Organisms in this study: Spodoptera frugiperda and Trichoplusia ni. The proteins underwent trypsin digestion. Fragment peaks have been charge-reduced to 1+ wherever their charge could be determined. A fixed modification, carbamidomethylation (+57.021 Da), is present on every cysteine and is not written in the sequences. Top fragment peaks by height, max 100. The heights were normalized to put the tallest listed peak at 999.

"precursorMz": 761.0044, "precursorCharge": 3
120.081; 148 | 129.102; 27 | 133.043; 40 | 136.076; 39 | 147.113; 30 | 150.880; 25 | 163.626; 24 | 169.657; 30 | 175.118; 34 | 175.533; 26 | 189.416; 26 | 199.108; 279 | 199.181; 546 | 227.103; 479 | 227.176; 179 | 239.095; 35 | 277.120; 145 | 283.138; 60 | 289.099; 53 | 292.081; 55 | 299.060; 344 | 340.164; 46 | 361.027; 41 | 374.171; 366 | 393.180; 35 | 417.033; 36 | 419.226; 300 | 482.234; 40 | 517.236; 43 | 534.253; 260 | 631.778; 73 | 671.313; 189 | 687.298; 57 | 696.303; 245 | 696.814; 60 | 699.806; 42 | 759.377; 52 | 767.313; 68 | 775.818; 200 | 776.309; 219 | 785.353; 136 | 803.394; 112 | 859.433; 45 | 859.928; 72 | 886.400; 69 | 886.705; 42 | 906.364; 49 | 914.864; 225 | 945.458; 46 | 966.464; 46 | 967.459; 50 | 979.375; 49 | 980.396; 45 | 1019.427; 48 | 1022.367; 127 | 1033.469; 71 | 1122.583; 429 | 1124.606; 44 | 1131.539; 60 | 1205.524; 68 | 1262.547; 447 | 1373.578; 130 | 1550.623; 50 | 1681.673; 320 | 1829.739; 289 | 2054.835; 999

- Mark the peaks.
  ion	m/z
y_1 +K	147.113
y_5	419.226
y_6 +N(deam)	534.253
y_7 +H	671.313
y_8 +N	785.353
y_8^2+	393.180
y_9 +T	886.400
y_10 +F	1033.469
y_10^2+	517.236
y_12 +GD	1205.524
y_13 +G	1262.547
y_13^2+	631.778
y_15 +CQ	1550.623
y_15^2+	775.818
y_16 +M	1681.673
y_17^2+ +F	914.864
y_19 +PE	2054.835
b_2 +II	227.176
y_1-H2O	129.102
y_14-NH3	1373.578
y_14-NH3^2+	687.298
y_15-NH3^2+	767.313
y_17-NH3^2+	906.364
a_2	199.181
internal-PE-CO	199.108
internal-PE	227.103
internal-EF	277.120
internal-CQ	289.099
internal-MC	292.081
internal-PEF	374.171
imm. F	120.081
imm. C(cam)	133.043

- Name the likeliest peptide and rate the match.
  1. IIPEFMCQGGDFTNHN(deam)GTGGK - 99%

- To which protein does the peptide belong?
  Peptidyl-prolyl cis-trans isomerase E (LOC113492916, A0A7E5VDX0, Trichoplusia ni), residues 222 to 242.

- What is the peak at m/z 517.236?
  m/z 517.236 is identified as y_10^2+, representing the last 10 residues (FTNHNGTGGK), charge 2+.

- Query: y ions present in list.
  y1, y5, y6, y7, y8, y9, y10, y12, y13, y15, y16, y17 and y19.